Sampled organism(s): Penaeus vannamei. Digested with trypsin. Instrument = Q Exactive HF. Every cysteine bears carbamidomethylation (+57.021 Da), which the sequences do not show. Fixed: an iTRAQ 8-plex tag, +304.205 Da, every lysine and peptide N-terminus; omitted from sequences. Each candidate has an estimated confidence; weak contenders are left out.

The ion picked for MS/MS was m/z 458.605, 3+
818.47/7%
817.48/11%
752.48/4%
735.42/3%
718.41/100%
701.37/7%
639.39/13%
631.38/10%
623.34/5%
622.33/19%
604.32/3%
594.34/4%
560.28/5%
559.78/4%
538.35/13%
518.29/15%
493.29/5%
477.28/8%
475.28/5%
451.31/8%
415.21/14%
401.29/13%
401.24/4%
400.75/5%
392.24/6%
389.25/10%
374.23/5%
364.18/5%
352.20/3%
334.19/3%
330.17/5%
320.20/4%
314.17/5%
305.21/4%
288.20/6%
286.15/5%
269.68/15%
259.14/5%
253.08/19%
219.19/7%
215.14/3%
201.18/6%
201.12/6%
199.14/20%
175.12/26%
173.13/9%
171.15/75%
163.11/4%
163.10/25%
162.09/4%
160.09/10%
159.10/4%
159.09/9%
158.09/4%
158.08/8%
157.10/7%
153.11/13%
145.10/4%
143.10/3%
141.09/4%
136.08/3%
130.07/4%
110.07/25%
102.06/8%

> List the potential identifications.
STELTHIIR
Confidence: 0.99

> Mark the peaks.
102.06 → imm. E
110.07 → imm. H
158.09 → y1-NH3
175.12 → y1
269.68 → y4^2+
288.20 → y2
320.20 → y5^2+
334.19 → int(LTH-H2O)
352.20 → int(LTH)
392.24 → b1
401.29 → y3
475.28 → b2-H2O
493.29 → b2
538.35 → y4
594.34 → a3
604.32 → b3-H2O
622.33 → b3
639.39 → y5
735.42 → b4
752.48 → y6

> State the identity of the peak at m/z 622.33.
The peak at m/z 622.33 is the ion b3, which here means the first 3 residues (STE), charge 1+.